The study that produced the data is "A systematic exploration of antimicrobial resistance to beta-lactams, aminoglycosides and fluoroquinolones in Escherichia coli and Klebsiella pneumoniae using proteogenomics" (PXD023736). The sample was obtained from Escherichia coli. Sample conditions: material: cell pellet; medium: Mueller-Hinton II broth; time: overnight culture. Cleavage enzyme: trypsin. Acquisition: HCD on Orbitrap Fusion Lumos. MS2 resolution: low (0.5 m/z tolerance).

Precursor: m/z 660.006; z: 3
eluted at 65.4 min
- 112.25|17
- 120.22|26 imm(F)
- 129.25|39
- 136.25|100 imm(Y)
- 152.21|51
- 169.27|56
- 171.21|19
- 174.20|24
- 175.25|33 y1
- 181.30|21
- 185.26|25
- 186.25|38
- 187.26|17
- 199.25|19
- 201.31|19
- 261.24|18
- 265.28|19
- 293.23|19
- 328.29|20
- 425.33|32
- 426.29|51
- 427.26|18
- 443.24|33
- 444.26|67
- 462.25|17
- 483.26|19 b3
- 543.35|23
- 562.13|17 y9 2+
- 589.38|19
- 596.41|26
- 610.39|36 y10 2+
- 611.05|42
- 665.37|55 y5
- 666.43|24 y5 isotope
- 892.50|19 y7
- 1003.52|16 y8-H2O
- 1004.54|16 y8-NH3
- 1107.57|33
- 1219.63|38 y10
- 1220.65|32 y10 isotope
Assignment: YW[Trp->Kynurenin]EYIPTEVKPFFVR
Reliability: 85%
Other contenders: anything else (confidence 15%)
Mods: oxidation to kynurenine on W2; Chemical formula: C98H136N20O24; Monoisotopic mass: 1977.0036 Da; Intensity explained: 36%; Organism: Escherichia coli; Measured neutral mass: 1976.996 Da